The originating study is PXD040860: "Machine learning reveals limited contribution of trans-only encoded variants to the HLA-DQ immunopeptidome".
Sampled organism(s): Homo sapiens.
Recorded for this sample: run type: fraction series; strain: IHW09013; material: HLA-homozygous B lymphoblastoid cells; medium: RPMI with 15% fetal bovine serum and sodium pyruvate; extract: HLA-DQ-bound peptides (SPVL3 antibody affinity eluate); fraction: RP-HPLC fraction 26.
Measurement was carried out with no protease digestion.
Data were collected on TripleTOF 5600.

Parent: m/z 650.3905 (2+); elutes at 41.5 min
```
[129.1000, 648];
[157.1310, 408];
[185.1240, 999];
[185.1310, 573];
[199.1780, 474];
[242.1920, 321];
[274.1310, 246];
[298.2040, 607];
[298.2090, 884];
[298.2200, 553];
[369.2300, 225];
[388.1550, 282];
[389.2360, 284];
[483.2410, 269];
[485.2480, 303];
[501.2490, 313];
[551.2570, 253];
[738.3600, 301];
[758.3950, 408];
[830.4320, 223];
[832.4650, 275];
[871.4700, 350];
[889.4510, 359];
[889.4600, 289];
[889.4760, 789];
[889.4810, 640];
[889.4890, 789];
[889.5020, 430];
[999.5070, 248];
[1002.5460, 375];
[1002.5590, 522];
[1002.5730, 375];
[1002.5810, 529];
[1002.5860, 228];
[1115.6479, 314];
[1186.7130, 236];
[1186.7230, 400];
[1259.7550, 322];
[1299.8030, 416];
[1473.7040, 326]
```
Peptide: IALLGCVGALKEL
Confidence: high, 99%
Modified residues: none
Chemical formula: C59H106N14O16S
Monoisotopic mass: 1298.7632 Da
Precursor mass error: +2.5 ppm
Share of listed intensity explained: 27%
Organism: Homo sapiens
Measured neutral mass: 1298.766 Da
Stretches of unproven order: C6-L10, K11-L13
Fragment assignments:
389.2360 y(3)
832.4650 y(8)
889.4810 y(9)
1002.5590 y(10)
1115.6479 y(11)
1186.7130 y(12)
185.1310 b(2)
298.2090 b(3)
871.4700 y(9)-H2O
157.1310 a(2)